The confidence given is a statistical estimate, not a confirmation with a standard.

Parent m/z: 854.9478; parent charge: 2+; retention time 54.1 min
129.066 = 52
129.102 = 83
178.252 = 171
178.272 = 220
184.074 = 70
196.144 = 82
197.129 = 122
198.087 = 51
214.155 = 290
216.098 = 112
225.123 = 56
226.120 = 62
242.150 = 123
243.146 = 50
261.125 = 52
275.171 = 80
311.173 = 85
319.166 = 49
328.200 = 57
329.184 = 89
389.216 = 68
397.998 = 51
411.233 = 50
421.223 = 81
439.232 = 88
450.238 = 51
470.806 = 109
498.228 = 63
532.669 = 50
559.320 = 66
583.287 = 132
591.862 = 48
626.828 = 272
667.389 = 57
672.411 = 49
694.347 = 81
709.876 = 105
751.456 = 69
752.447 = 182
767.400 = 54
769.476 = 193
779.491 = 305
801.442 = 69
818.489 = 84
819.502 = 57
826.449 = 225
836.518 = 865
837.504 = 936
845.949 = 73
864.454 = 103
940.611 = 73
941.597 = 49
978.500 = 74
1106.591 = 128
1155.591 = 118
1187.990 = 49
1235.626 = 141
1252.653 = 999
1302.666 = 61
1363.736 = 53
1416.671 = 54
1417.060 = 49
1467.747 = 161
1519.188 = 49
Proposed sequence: QISQPPEQELGINKQ
Certainty: 98%
Modifications: none
Elemental formula: C73H121N21O26
Precursor error: +1.1 ppm
Cleavages seen: 9 of 14
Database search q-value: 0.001
Source protein: Brefeldin A-inhibited guanine nucleotide-exchange protein 1 (ARFGEF1, Q9Y6D6)
Protein positions: 1835-1849
Taxon: Homo sapiens
Order taken from the database: Q1-I2, P6-Q8, G11-I12, K14-Q15
Labelled peaks:
129.066 = 52 [y1-H2O]
129.102 = 83 [unassigned]
178.252 = 171 [unassigned]
178.272 = 220 [unassigned]
184.074 = 70 [unassigned]
196.144 = 82 [unassigned]
197.129 = 122 [unassigned]
198.087 = 51 [unassigned]
214.155 = 290 [a2]
216.098 = 112 [unassigned]
225.123 = 56 [b2-NH3]
226.120 = 62 [unassigned]
242.150 = 123 [b2]
243.146 = 50 [unassigned]
261.125 = 52 [unassigned]
275.171 = 80 [y2]
311.173 = 85 [b3-H2O]
319.166 = 49 [unassigned]
328.200 = 57 [unassigned]
329.184 = 89 [b3]
389.216 = 68 [y3]
397.998 = 51 [unassigned]
411.233 = 50 [unassigned]
421.223 = 81 [unassigned]
439.232 = 88 [b4-H2O]
450.238 = 51 [unassigned]
470.806 = 109 [unassigned]
498.228 = 63 [unassigned]
532.669 = 50 [unassigned]
559.320 = 66 [y5]
583.287 = 132 [unassigned]
591.862 = 48 [unassigned]
626.828 = 272 [y11(2+)]
667.389 = 57 [unassigned]
672.411 = 49 [y6]
694.347 = 81 [unassigned]
709.876 = 105 [unassigned]
751.456 = 69 [unassigned]
752.447 = 182 [unassigned]
767.400 = 54 [unassigned]
769.476 = 193 [unassigned]
779.491 = 305 [unassigned]
801.442 = 69 [y7]
818.489 = 84 [unassigned]
819.502 = 57 [unassigned]
826.449 = 225 [unassigned]
836.518 = 865 [unassigned]
837.504 = 936 [unassigned]
845.949 = 73 [p-H2O(2+)]
864.454 = 103 [unassigned]
940.611 = 73 [unassigned]
941.597 = 49 [unassigned]
978.500 = 74 [unassigned]
1106.591 = 128 [unassigned]
1155.591 = 118 [y10]
1187.990 = 49 [unassigned]
1235.626 = 141 [y11-NH3]
1252.653 = 999 [y11]
1302.666 = 61 [b12-H2O]
1363.736 = 53 [unassigned]
1416.671 = 54 [unassigned]
1417.060 = 49 [unassigned]
1467.747 = 161 [y13]
1519.188 = 49 [unassigned]

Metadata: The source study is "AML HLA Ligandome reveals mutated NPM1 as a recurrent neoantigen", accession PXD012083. Organism: Homo sapiens. The sample: clinical group: acute myeloid leukemia; extract: HLA-bound peptides (immunoprecipitation). The peptides under study were measured in the absence of a protease digestion step. Fragmentation method: HCD.